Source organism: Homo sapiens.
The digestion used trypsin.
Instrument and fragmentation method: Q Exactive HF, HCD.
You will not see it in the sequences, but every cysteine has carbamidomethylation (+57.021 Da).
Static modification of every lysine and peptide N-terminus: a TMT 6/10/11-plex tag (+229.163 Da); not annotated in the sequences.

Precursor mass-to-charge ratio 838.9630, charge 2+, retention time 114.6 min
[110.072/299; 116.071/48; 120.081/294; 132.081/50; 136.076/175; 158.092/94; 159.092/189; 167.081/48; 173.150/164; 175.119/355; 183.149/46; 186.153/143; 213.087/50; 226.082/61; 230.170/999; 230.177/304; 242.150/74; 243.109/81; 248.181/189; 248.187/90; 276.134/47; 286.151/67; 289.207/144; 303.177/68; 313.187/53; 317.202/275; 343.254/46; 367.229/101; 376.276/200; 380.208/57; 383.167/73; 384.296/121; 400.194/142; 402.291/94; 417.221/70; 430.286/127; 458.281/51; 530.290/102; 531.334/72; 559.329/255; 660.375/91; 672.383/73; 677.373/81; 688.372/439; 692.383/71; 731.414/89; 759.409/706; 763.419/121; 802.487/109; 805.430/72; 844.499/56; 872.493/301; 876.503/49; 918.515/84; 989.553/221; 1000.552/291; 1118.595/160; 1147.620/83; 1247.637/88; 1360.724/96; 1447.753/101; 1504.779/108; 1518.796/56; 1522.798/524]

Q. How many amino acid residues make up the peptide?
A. It contains 12 residues.

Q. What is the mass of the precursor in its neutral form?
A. It is 1675.911 Da, since (m/z − 1.00728) × 2 gives that value.

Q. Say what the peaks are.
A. y1 at 175.119; y2 at 303.177; y3 at 417.221; y5 at 677.373; y6 at 805.430; y7 at 918.515; y8 at 989.553; y9 at 1118.595; y10 at 1247.637; y11 at 1360.724; b1 at 317.202; b2 at 430.286; b3 at 559.329; b4 at 688.372; b5 at 759.409; b6 at 872.493; b7 at 1000.552; b8 at 1147.620; y1-NH3 at 158.092; y2-NH3 at 286.151; y3-NH3 at 400.194; a1 at 289.207; a2 at 402.291; a3 at 531.334; a4 at 660.375; a5 at 731.414; a6 at 844.499; int. IQ at 242.150; int. NQ at 243.109; int. QF at 276.134; int. AIQ at 313.187; imm F at 120.081; intact tag at 230.170

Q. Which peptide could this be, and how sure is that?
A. {"SLEEAIQFINQR": 0.99}

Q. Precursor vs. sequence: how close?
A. Calculation gives m/z 838.9621, hence an error of +1.1 ppm.

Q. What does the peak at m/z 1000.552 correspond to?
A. The ion b7 accounts for m/z 1000.552: the first 7 residues (SLEEAIQ), charge 1+.

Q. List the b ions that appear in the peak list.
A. b1, b2, b3, b4, b5, b6, b7 and b8.

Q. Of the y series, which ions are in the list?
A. y1, y2, y3, y5, y6, y7, y8, y9, y10 and y11.